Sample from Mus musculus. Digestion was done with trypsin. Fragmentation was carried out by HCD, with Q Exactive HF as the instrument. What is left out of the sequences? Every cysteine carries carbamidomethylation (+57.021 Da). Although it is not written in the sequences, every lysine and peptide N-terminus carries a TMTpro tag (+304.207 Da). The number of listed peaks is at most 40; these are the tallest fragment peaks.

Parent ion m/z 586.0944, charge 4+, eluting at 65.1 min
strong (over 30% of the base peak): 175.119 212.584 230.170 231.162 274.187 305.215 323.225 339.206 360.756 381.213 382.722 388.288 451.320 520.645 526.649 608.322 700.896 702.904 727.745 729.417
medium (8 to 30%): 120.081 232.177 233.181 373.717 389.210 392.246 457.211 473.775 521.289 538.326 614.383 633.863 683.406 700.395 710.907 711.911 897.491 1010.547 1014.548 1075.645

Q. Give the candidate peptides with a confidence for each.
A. SESPKEPEQ(+0.98)LRK (very likely)

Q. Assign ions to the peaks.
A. 451.320: y1 | 360.756: y3 2+ | 1075.645: y6 | 538.326: y6 2+ | 392.246: b1 | 521.289: b2 | 608.322: b3 | 633.863: b6 2+ | 1014.548: int. PKEPEQ(+0.98) | 305.215: tag ion